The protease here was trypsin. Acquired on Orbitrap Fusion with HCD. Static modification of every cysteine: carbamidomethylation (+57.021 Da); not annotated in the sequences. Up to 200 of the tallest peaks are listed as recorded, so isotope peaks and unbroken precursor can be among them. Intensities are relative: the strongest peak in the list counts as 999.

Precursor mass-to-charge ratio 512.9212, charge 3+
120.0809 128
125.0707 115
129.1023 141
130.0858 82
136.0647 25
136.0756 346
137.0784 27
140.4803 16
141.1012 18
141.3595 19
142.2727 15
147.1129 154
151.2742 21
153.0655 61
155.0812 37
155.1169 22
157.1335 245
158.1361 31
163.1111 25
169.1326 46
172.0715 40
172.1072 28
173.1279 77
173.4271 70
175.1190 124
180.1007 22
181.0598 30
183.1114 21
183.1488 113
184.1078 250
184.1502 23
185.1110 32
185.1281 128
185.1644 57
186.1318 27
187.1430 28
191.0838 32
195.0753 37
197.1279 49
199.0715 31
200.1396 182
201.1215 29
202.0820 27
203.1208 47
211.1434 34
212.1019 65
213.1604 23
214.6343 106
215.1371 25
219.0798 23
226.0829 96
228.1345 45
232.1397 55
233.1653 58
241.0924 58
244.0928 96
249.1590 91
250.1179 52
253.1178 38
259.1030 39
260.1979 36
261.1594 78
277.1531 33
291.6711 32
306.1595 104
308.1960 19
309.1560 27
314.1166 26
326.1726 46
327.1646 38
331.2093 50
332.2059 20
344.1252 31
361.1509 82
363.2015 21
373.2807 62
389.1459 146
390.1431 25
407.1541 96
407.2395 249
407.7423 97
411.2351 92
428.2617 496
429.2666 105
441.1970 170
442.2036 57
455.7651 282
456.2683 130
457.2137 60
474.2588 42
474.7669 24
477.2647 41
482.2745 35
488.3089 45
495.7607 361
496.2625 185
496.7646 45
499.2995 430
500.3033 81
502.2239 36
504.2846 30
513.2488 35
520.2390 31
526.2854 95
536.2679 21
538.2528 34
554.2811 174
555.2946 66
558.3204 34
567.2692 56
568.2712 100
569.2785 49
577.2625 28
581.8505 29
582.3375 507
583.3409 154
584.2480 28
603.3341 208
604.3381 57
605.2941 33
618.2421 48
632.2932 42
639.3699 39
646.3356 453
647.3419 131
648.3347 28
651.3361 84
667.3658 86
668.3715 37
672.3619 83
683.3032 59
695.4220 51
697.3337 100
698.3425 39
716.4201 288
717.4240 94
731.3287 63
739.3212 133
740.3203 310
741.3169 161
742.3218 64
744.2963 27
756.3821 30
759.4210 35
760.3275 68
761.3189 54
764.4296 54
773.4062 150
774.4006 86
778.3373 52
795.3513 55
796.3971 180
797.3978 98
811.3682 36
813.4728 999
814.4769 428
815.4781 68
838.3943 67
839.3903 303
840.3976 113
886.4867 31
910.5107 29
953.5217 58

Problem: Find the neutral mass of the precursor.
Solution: Take the m/z, subtract 1.00728, multiply what remains by 3, and you get 1535.742 Da.

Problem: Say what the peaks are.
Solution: 175.1190 y1+, 232.1397 y2+, 331.2093 y3+, 428.2617 y4+, 214.6343 y4++, 499.2995 y5+, 646.3356 y6+, 759.4210 y7+, 244.0928 b2+, 407.1541 b3+, 520.2390 b4+, 577.2625 b5+, 778.3373 b7+, 411.2351 y4-NH3+, 482.2745 y5-NH3+, 582.3375 y6-CH4SO+, 695.4220 y7-CH4SO+, 953.5217 y10-CH4SO+, 226.0829 b2-H2O+, 389.1459 b3-H2O+, 760.3275 b7-H2O+, 241.0924 int GNS-H2O, 259.1030 int GNS, 136.0756 immonium Y, 137.0784 immonium Y isotope, 215.1371 y4++ isotope, 429.2666 y4+ isotope, 500.3033 y5+ isotope, 583.3409 y6-CH4SO+ isotope, 647.3419 y6+ isotope

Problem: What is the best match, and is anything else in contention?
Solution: ENYLGNSLM(+15.99)APVGR
Estimated probability: 0.99
Probably co-isolated: NPPIDDLIK [z=2] - 147.1129 y1+, 212.1019 b2+, 260.1979 y2+, 309.1560 b3+, 373.2807 y3+, 488.3089 y4+, 603.3341 y5+, 716.4201 y6+, 813.4728 y7+